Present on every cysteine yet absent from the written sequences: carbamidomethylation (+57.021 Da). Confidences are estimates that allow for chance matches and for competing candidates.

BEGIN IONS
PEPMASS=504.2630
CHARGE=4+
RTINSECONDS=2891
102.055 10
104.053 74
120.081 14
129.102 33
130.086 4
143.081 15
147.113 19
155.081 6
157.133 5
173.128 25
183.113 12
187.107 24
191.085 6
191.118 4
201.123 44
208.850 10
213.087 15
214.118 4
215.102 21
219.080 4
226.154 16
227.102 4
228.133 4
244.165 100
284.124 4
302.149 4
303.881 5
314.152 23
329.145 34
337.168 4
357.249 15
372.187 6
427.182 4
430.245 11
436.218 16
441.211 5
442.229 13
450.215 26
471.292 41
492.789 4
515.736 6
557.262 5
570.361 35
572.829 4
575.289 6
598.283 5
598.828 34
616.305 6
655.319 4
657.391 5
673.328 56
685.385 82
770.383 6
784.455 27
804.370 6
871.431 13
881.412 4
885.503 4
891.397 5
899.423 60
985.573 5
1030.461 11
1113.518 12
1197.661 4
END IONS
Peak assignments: 147.11 is y1; 244.17 is y2; 357.25 is y3; 471.29 is y4; 570.36 is y5; 685.39 is y6; 784.46 is y7; 201.12 is b2; 129.10 is y1-H2O; 130.09 is y1-NH3; 226.15 is y2-H2O; 183.11 is b2-H2O; 314.15 is b3-H2O; 173.13 is a2; 155.08 is int(PG); 187.11 is int(VD-CO); 191.09 is int(SM-CO); 214.12 is int(VN); 215.10 is int(VD); 219.08 is int(SM); 227.10 is int(PE); 228.13 is int(NL); 284.12 is int(EGP); 302.15 is int(PGF); 329.15 is int(DVN); 372.19 is int(KGEG); 430.25 is int(PGFK); 442.23 is int(DVNL); 616.31 is int(PGFKGE); 102.06 is imm E; 104.05 is imm M; 120.08 is imm F
Proposed sequence: ISMPGFKGEGPEVDVNLPK (prob. 0.90)
Modified residues: none | Error: -0.6 ppm | Explained intensity: 66% | Backbone bonds with an ion: 8 of 18 | Neutral mass: 2013.023 Da

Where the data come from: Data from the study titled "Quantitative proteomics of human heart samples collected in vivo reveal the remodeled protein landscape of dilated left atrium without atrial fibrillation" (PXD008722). The material is from Homo sapiens. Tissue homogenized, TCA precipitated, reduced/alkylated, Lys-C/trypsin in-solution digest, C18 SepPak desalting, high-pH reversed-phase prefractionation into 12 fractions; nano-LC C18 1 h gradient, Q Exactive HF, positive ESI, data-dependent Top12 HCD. The sample: material: right atrium biopsy; clinical group: mitral valve regurgitation; fraction: 8. The enzyme used for digestion was trypsin. How were the ions fragmented? By HCD.